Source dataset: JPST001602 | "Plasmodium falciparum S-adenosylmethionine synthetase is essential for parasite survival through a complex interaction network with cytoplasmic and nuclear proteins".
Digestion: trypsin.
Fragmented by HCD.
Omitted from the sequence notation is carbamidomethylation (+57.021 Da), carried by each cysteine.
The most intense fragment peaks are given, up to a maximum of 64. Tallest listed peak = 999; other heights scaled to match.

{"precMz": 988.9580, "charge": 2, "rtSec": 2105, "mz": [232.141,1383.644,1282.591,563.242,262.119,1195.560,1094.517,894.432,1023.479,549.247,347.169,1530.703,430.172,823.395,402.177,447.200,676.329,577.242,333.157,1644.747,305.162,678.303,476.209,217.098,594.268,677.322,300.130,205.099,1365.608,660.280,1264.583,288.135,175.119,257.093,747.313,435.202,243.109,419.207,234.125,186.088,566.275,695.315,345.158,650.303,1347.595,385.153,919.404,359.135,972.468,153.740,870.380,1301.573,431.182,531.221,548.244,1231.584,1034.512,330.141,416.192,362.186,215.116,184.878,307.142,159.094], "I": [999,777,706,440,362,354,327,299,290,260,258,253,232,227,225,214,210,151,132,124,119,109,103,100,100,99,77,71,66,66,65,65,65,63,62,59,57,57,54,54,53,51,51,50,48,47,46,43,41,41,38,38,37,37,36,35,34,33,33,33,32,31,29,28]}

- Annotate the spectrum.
  175.12 y(1) +R | 232.14 y(2) +G | 347.17 y(3) +N(deam) | 476.21 y(4) +E | 563.24 y(5) +S | 676.33 y(6) +I | 823.40 y(7) +F | 894.43 y(8) +A | 1023.48 y(9) +E | 1094.52 y(10) +A | 1195.56 y(11) +T | 1282.59 y(12) +S | 1383.64 y(13) +T | 1530.70 y(14) +F | 1644.75 y(15) +N | 205.10 b(2) +FG | 262.12 b(3) +G | 333.16 b(4) +A | 447.20 b(5) +N | 594.27 b(6) +F | 695.32 b(7) +T | 1301.57 b(13) | 215.12 y(2)-NH3 | 330.14 y(3)-NH3 | 1264.58 y(12)-H2O | 430.17 b(5)-NH3 | 577.24 b(6)-NH3 | 234.13 a(3) | 305.16 a(4) | 419.21 a(5) | 566.28 a(6) | 186.09 int. AN | 243.11 int. GAN | 300.13 int. GGAN

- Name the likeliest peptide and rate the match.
  FGGANFTSTAEAFISEN(deam)GR
P(correct): 0.99

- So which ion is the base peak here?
  m/z 232.141: y(2), the last 2 residues (GR), charge 1+.